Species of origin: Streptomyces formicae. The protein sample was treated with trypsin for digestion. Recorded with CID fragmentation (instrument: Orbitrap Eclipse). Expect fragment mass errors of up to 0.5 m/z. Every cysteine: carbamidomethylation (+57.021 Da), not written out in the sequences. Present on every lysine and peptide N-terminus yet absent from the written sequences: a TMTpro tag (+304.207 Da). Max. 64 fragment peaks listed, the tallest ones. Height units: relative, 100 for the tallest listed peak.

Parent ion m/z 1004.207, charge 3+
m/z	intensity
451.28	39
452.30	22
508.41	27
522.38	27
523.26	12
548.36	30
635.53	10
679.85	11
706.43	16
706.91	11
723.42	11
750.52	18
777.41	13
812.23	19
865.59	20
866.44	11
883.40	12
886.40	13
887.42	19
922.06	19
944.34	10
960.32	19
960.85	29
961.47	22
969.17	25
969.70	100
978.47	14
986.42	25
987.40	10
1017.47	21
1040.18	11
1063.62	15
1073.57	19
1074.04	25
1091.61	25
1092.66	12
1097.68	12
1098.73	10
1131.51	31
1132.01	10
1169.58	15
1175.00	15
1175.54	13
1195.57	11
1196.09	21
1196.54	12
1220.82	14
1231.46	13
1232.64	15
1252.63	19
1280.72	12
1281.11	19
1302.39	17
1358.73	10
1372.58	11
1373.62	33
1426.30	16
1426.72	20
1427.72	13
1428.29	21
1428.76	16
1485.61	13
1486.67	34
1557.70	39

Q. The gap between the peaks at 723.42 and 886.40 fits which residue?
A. The residue mass of tyrosine (Y) is 163.06, which matches the gap of 162.98.

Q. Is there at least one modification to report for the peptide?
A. No, nothing to report.

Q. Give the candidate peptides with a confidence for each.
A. FATVYPADENQLHELLDELGK
Posterior probability: 0.99
Not ruled out: none in contention

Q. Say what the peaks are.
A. 451.28 is y1 | 508.41 is y2 | 750.52 is y4 | 865.59 is y5 | 978.47 is y6 | 1091.61 is y7 | 1220.82 is y8 | 723.42 is b4 | 886.40 is b5 | 1169.58 is b8 | 706.91 is b10++ | 960.85 is b14++ | 1017.47 is b15++ | 1074.04 is b16++ | 1131.51 is b17++ | 1196.09 is b18++ | 1252.63 is b19++ | 1281.11 is b20++ | 961.47 is y6-NH3 | 866.44 is y5 isotope | 1092.66 is y7 isotope

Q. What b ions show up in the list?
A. b4, b5, b8, b10, b14, b15, b16, b17, b18, b19 and b20.

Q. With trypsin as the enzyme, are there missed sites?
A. Missed sites: 0.

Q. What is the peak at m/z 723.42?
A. m/z 723.42 is assigned as b4, that is, the first 4 residues (FATV), charge 1+.

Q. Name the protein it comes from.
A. non-specific serine/threonine protein kinase (KY5_2389c, A0A291Q7F2), residues 127 to 147.